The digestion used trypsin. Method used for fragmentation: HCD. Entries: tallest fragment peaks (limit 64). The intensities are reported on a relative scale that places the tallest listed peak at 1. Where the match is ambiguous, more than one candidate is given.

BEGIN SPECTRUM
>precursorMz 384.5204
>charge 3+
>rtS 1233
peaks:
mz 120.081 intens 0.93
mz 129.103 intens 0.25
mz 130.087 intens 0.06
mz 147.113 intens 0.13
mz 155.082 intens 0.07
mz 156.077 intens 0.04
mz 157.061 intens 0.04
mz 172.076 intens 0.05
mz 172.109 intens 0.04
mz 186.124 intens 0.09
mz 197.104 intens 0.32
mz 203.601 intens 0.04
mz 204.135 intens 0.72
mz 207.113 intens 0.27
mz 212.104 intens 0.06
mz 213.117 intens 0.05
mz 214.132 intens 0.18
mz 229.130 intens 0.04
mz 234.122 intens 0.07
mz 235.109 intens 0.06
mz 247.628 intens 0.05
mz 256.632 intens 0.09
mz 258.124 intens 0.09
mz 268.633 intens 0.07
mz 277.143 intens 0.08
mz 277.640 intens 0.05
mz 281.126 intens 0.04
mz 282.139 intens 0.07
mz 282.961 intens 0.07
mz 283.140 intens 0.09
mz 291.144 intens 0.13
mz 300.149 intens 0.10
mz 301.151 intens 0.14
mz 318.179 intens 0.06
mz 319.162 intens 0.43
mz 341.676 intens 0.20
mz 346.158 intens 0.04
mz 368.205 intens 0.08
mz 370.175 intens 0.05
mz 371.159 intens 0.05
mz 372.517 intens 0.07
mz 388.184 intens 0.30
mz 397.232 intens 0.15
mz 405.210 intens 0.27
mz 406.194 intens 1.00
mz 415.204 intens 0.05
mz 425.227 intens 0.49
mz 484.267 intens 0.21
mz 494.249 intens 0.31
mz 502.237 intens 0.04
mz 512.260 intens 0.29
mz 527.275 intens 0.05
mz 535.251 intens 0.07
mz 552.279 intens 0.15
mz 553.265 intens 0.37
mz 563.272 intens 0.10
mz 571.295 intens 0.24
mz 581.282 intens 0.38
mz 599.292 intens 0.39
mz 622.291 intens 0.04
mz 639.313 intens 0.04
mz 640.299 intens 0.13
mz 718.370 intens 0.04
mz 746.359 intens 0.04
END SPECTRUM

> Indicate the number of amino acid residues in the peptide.
12 residues long.

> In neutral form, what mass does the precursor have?
Neutral mass = 3 × (m/z − 1.00728) = 1150.539 Da.

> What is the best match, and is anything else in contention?
1) GRPGGSSFSN(deam)GK (confidence 99%)

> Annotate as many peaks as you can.
imm. F (120.08) | y1-18 (129.10) | y1-17 (130.09) | y1 (147.11) | int PG (155.08) | y2-18 (186.12) | b2-17 (197.10) | y4^2 (203.60) | y2 (204.14) | int SF-28 (207.11) | int PGG (212.10) | b5^2 (213.12) | b2 (214.13) | int SF (235.11) | b6-18^2 (247.63) | b6^2 (256.63) | b7-18^2 (291.14) | b7^2 (300.15) | y3-18 (301.15) | y3 (319.16) | b4 (368.21) | y4-18 (388.18) | a5 (397.23) | y4 (406.19) | b5 (425.23) | a6 (484.27) | b6-18 (494.25) | b6 (512.26) | y5-18 (535.25) | y5 (553.27) | a7 (571.30) | b7-18 (581.28) | b7 (599.29) | y6-18 (622.29) | y6 (640.30) | a8 (718.37) | b8 (746.36)

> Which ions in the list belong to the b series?
b2, b4, b5, b6, b7 and b8.